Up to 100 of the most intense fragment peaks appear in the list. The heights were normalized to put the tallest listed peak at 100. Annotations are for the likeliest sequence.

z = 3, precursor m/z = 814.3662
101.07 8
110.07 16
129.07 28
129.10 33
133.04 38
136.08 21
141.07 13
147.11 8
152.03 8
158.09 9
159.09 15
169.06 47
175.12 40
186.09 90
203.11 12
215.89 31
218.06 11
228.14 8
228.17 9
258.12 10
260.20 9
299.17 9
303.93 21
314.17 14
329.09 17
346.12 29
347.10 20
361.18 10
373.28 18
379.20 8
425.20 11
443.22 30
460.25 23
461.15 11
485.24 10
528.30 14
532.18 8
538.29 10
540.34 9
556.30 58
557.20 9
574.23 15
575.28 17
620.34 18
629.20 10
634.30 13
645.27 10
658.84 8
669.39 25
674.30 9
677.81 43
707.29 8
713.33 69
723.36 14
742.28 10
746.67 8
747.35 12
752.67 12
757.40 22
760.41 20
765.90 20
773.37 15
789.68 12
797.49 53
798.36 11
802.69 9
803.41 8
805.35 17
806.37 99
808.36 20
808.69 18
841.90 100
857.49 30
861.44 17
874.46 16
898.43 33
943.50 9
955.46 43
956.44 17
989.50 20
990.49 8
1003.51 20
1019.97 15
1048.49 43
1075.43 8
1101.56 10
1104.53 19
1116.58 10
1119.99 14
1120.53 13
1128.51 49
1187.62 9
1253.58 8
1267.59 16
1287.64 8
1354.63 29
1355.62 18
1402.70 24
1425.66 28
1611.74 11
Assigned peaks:
y1 +R: 175.12
y3 +AD: 361.18
y4 +V: 460.25
y5 +D: 575.28
y7 +GK: 760.41
y8 +T: 861.44
y9 +Q: 989.50
y10 +D: 1104.53
y11 +Y: 1267.59
y11^2+: 634.30
y12 +S: 1354.63
y12^2+: 677.81
y13 +A: 1425.66
y13^2+: 713.33
y14 +W: 1611.74
y14^2+: 806.37
y15^2+ +A: 841.90
y16^2+ +L: 898.43
y17^2+ +N: 955.46
y18^2+ +E: 1019.97
y19^2+ +G: 1048.49
y20^2+ +C(cam): 1128.51
y20^3+: 752.67
b2 +GQ: 186.09
b3 +C(cam): 346.12
b5 +GE: 532.18
y20-NH3^2+: 1119.99
b2-NH3: 169.06
b3-NH3: 329.09
b6-NH3: 629.20
b7-NH3: 742.28
a2: 158.09
prec-H2O^3+: 808.36
prec-NH3^3+: 808.69
int. C(cam)G: 218.06
int. NL: 228.14
int. AW: 258.12
int. NLA: 299.17
int. C(cam)GE: 347.10
int. C(cam)GEN: 461.15
imm Q: 101.07
imm C(cam): 133.04
imm Y: 136.08
imm W: 159.09
Rank 1: GQC(cam)GENLAWASYDQTGKDVADR (prob. 99%)
Modified residues: carbamidomethylation on C3 | Elemental formula: C101H153N31O38S | Precursor mass error: +2.2 ppm | Intensity explained: 58% | Bonds covered: 18 of 21 | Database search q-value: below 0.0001 | Species: Mus musculus | Measured neutral mass: 2440.077 Da | Residues the ladder does not order: G1-Q2, G16-K17, A20-D21

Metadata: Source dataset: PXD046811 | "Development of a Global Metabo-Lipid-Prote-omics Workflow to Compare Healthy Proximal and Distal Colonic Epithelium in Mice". Species: Mus musculus. Experimental condition: genotype: wild type; health: healthy. Cleavage enzyme: trypsin. Acquisition: HCD on Q Exactive HF-X.